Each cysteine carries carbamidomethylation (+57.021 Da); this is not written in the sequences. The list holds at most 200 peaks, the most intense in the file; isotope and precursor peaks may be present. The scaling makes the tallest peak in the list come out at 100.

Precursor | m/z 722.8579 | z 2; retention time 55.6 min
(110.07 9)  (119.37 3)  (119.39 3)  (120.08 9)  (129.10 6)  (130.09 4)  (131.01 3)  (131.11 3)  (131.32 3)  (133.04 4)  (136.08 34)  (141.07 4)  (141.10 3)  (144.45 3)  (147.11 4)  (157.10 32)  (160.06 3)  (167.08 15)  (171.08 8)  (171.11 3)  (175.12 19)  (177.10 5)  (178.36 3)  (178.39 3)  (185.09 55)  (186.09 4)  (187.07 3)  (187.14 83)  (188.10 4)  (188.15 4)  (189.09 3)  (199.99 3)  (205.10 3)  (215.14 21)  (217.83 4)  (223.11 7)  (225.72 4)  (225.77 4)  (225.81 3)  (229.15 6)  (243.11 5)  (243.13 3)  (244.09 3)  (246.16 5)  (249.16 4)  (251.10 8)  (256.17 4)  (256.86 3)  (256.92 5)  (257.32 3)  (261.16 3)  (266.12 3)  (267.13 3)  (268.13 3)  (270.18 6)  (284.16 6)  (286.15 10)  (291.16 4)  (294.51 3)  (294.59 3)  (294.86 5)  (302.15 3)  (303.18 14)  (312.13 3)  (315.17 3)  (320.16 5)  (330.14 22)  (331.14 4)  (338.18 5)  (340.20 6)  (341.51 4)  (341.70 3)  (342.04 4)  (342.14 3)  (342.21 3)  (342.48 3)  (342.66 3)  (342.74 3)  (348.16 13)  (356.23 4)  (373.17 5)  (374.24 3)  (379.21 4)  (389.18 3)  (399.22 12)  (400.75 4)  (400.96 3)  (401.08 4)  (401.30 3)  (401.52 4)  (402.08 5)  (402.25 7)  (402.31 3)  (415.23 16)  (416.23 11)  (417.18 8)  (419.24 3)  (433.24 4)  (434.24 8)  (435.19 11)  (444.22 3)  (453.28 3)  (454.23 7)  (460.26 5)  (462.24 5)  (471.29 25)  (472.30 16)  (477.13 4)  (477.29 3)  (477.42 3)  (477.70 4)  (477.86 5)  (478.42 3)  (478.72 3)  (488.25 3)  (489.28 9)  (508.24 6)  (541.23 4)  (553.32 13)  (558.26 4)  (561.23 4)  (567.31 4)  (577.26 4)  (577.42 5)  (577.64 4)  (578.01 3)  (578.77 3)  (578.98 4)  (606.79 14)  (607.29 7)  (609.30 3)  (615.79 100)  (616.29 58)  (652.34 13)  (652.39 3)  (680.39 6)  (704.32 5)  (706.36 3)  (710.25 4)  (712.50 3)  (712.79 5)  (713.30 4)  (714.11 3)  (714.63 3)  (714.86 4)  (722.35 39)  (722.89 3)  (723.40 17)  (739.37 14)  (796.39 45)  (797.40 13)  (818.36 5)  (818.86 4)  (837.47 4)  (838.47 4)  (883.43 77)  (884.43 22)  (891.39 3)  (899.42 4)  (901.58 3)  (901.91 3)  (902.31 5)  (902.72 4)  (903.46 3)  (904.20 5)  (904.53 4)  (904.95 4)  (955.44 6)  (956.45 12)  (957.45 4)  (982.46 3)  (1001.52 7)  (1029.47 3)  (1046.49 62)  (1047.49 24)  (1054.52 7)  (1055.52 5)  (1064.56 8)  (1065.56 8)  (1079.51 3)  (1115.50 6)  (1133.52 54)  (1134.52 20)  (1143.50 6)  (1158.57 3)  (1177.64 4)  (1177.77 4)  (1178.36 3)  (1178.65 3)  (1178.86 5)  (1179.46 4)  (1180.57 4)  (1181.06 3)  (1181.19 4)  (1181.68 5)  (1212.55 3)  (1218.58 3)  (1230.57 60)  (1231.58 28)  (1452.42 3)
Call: TLPSYSGSYSVGAR (confidence 0.99)
Mods: none
Precursor mass error: +1.3 ppm
Species: Phaffia rhodozyma
Order not fixed by the main ion series: T1-L2
Ion assignments: 129.10 [int(VG-CO)]; 136.08 [imm Y]; 157.10 [int(VG)]; 167.08 [int(PS-H2O)]; 175.12 [y1]; 185.09 [int(PS)]; 187.14 [a2]; 188.15 [a2 M+1]; 215.14 [b2]; 223.11 [int(SY-CO)]; 246.16 [y2]; 251.10 [int(SY)]; 286.15 [y3-NH3]; 303.18 [y3]; 315.17 [int(SVGA)]; 330.14 [int(PSY-H2O)]; 348.16 [int(PSY)]; 399.22 [b4]; 402.25 [y4]; 435.19 [int(PSYS)]; 489.28 [y5]; 558.26 [y11-H2O++]; 606.79 [y12-H2O++]; 607.29 [y12-H2O++ M+1]; 615.79 [y12++]; 616.29 [y12++ M+1]; 652.34 [y6]; 739.37 [y7]; 796.39 [y8]; 797.40 [y8 M+1]; 883.43 [y9]; 884.43 [y9 M+1]; 1046.49 [y10]; 1047.49 [y10 M+1]; 1115.50 [y11-H2O]; 1133.52 [y11]; 1134.52 [y11 M+1]; 1212.55 [y12-H2O]; 1230.57 [y12]; 1231.58 [y12 M+1]

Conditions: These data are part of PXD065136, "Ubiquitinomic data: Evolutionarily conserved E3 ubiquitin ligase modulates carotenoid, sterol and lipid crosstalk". Sample: Phaffia rhodozyma. Sample details: strain: CBS 6938; material: cells; time: 12 h culture; extract: K-ε-GG ubiquitin remnant peptide enrichment. Peptides were produced with trypsin as the protease. Which instrument and fragmentation? Q Exactive HF-X and HCD.